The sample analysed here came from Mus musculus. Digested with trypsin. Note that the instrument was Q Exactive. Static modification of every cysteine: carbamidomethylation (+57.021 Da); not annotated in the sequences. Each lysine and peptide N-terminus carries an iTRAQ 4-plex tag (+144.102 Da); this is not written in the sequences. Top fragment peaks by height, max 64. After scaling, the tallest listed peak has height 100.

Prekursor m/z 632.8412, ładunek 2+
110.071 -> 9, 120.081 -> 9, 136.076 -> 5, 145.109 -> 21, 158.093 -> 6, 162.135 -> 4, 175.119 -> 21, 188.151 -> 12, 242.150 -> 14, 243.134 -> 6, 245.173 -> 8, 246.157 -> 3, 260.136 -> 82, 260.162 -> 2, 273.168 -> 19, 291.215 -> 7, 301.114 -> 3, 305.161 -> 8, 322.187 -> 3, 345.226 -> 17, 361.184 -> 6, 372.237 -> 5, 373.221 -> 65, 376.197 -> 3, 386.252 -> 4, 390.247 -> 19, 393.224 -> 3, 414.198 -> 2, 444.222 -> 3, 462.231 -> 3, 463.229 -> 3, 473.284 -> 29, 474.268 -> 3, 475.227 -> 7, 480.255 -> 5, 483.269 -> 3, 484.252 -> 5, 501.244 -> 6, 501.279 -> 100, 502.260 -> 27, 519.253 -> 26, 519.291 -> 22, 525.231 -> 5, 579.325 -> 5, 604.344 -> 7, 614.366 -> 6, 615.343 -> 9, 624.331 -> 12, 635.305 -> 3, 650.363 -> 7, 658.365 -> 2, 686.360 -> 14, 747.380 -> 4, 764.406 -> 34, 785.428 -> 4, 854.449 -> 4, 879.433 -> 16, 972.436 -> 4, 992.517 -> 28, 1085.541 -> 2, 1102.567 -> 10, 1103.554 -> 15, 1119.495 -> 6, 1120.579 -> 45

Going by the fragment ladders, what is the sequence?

The precursor appears at m/z 632.8412 with charge 2+; its neutral mass is 1263.668 Da.

The y series is read from the C-terminus and starts from water plus a proton (19.018):
y1 175.119: +156.101 = R
y2 322.187: +147.068 = F
y3 393.224: +71.037 = A
y4 480.255: +87.031 = S
y5 579.325: +99.070 = V
y6 650.363: +71.038 = A
y7 764.406: +114.043 = N
y8 879.433: +115.027 = D
y9 992.517: +113.084 = L/I
Between the last y ion and the whole peptide (MH+): 272.16 = Q with the terminal +144.10

b-ion series, N-terminus onward, starting at 1.007 (a proton):
b1 273.168: +272.161 = Q with the terminal +144.10
b2 386.252: +113.084 = L/I
b3 501.279: +115.027 = D
b5 686.360: +185.081 = a gap, perhaps A + N, or G + Q
b6 785.428: +99.068 = V

Match = QLDNAVSAFR, mass (calc.) = 1263.669 Da. The ladders do not distinguish L from I.

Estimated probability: 99%
Interpreted peaks: 120.081: immonium F, 145.109: tag ion, 158.093: y1-NH3, 175.119: y1, 245.173: a1, 273.168: b1, 301.114: int DNA, 305.161: y2-NH3, 322.187: y2, 376.197: y3-NH3, 386.252: b2, 393.224: y3, 414.198: int LDNA, 463.229: y4-NH3, 473.284: a3, 480.255: y4, 483.269: b3-H2O, 484.252: b3-NH3, 501.279: b3, 579.325: y5, 624.331: parent-NH3(2+), 650.363: y6, 658.365: a5, 686.360: b5, 747.380: y7-NH3, 764.406: y7, 785.428: b6, 854.449: b7-H2O, 879.433: y8, 992.517: y9